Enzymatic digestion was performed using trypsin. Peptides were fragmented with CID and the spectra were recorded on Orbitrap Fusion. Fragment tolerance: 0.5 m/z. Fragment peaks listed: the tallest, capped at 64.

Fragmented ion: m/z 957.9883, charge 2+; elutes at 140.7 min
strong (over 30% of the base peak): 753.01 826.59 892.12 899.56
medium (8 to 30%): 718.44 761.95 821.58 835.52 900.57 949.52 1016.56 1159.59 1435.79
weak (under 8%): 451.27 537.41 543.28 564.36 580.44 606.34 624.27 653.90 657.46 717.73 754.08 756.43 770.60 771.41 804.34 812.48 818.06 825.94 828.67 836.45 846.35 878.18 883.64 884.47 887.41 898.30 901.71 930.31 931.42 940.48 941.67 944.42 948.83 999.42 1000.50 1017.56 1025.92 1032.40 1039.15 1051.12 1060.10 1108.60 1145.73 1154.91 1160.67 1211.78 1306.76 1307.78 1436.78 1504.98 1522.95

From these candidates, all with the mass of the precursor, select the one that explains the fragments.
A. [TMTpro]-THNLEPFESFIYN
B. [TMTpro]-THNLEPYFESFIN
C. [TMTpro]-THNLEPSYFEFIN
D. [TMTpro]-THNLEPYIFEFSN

Option B.

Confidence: very high
Marked peaks: y6 756.43, y8 1016.56, y9 1145.73, b2 543.28, b3 657.46, b4 770.60, b5 899.56, b7 1159.59, b8 1306.76, b9 1435.79, b9(2+) 718.44, b10 1522.95, b10(2+) 761.95, b11(2+) 835.52, b12(2+) 892.12, y8-17 999.42, b10-18(2+) 753.01, b11-18(2+) 826.59, b4 M+1 771.41, b5 M+1 900.57, y8-17 M+1 1000.50, y8 M+1 1017.56, b7 M+1 1160.67, b8 M+1 1307.78, b9 M+1 1436.78